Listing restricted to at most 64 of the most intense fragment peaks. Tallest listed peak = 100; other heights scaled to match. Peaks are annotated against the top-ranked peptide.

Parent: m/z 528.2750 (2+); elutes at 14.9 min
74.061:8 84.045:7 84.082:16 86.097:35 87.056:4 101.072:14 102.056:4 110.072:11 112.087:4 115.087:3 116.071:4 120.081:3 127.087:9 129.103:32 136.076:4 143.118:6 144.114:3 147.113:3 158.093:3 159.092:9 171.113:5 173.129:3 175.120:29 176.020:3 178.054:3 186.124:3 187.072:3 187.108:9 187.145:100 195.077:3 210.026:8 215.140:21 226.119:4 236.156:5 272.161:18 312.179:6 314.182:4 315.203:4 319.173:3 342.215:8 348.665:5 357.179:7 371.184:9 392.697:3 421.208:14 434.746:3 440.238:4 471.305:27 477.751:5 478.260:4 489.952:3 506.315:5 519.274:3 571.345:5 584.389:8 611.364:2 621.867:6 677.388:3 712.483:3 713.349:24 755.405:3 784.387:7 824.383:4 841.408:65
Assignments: y1 175.120 | y2 312.179 | y3 440.238 | y5 713.349 | y5 2+ 357.179 | y6 784.387 | y6 2+ 392.697 | y7 841.408 | y7 2+ 421.208 | y8 2+ 477.751 | b2 215.140 | b3 272.161 | y1-NH3 158.093 | y5-NH3 2+ 348.665 | y7-NH3 824.383 | a1 74.061 | a2 187.145 | precursor-H2O 2+ 519.274 | internal LG-CO 143.118 | internal LG 171.113 | imm. Q-NH3 84.045 | imm. L/I 86.097 | imm. Q 101.072 | imm. H 110.072 | imm. R-NH3 112.087 | imm. W 159.092
Match: TLGAWSQHR
Confidence: 0.99
Modified residues: none | Calculated monoisotopic mass: 1054.5308 Da | Mass error: +4.4 ppm | Intensity explained: 65% | Backbone bonds with an ion: 7 of 8 | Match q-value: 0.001 | From protein: Uncharacterized protein (NITINOP_0060, A0A0S4KNW3) | Measured neutral mass: 1054.535 Da | Order not shown by the fragments: W5-S6

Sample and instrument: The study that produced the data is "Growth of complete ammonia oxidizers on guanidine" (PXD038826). The sample under study is from Candidatus Nitrospira inopinata. The peptides result from digestion with trypsin. The peptide ions were fragmented by HCD; the mass spectrometer was Q Exactive HF.